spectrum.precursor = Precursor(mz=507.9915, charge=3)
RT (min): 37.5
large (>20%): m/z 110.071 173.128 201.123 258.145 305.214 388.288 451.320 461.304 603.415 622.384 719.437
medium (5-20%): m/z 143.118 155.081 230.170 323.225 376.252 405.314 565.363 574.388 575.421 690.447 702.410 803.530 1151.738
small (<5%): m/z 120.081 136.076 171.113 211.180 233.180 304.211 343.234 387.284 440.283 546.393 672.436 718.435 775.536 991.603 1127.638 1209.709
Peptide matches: {"SLGLK(+304.21)PGNK(+304.21)": "confident"}
Bond coverage: 7 of 8; From protein: Eukaryotic translation elongation factor 1 epsilon 1 (Eef1e1, A0A8I6A4G8); Order not shown by the fragments: S1-L2
Identified fragments:
451.320 → y1
565.363 → y2
622.384 → y3
719.437 → y4
1151.738 → y5
201.123 → b2
258.145 → b3
803.530 → b5
702.410 → y4-NH3
173.128 → a2
775.536 → a5
143.118 → internal LG-CO
155.081 → internal PG
171.113 → internal LG
546.393 → internal LK(+304.21)
603.415 → internal GLK(+304.21)
305.214 → cleaved tag

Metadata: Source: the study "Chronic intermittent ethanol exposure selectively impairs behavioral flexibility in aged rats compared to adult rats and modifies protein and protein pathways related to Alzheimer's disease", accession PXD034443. The sample comes from Rattus norvegicus. Experimental condition: material: hippocampus; time: young adult (8 weeks old at start); tmt mix: ethanol gavage and water gavage rats; fraction: 13. The proteins had been digested by trypsin. Recorded on Q Exactive HF.